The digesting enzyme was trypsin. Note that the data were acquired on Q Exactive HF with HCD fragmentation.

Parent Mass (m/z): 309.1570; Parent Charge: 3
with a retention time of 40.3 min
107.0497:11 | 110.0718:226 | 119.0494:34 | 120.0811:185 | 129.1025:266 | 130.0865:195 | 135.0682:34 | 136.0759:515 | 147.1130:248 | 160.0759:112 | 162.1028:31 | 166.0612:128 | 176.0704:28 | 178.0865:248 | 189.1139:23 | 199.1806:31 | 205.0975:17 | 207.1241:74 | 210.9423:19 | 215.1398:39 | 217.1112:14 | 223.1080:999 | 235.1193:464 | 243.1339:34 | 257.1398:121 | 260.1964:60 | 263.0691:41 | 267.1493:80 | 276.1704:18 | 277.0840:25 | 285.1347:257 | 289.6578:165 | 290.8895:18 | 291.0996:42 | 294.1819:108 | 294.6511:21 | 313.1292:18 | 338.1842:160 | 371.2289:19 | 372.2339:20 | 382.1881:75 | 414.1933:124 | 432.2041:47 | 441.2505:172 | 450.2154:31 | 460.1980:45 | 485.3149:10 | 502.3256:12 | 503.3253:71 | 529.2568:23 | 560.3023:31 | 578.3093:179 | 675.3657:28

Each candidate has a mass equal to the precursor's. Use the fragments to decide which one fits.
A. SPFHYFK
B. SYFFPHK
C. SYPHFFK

Answer: C (SYPHFFK). Matched b and y ions stand at 2 for A, 3 for B and 7 for C.

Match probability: 0.99
Peak assignments: immonium H = 110.07 | immonium F = 120.08 | y1-H2O+ = 129.10 | y1-NH3+ = 130.09 | immonium Y = 136.08 | y1+ = 147.11 | PH-CO internal = 207.12 | a2+ = 223.11 | PH internal = 235.12 | HF-CO internal = 257.14 | y2-H2O+ = 276.17 | HF internal = 285.13 | y4++ = 289.66 | y2+ = 294.18 | y5++ = 338.18 | PHF internal = 382.19 | HFF internal = 432.20 | y3+ = 441.25 | PHFF internal = 529.26 | y4-H2O+ = 560.30 | y4+ = 578.31 | y5+ = 675.37